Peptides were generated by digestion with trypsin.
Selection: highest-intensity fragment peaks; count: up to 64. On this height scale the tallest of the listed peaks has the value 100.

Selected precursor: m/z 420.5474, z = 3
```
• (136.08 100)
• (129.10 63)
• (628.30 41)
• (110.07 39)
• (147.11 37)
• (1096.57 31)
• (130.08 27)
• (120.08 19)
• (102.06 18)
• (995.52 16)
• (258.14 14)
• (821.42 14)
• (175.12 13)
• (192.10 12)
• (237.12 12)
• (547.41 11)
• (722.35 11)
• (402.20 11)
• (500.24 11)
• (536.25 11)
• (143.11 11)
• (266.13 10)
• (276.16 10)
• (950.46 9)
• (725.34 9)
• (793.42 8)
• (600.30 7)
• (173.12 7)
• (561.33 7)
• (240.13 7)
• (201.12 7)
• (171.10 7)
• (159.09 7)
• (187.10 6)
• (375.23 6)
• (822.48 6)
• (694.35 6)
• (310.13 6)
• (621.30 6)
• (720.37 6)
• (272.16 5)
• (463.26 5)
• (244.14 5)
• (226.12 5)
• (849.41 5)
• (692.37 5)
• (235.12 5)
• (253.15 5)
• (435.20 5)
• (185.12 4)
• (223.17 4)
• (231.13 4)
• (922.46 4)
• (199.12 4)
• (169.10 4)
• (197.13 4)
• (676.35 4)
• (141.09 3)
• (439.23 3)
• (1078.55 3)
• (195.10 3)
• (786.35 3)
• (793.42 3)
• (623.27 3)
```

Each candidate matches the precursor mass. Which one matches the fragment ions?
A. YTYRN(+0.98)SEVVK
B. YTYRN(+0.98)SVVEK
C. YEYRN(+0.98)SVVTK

Best fit: B

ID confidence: firm, 98%
Fragment annotation: immonium E 102.06, immonium Y 136.08, a2+ 237.12, y2-H2O+ 258.14, y5-H2O++ 272.16, y2+ 276.16, y3+ 375.23, internal-YRN(+0.98) 435.20, internal-TYRN(+0.98) 536.25, y5+ 561.33, y6+ 676.35, b6+ 786.35, y8+ 995.52, y9-H2O+ 1078.55, y9+ 1096.57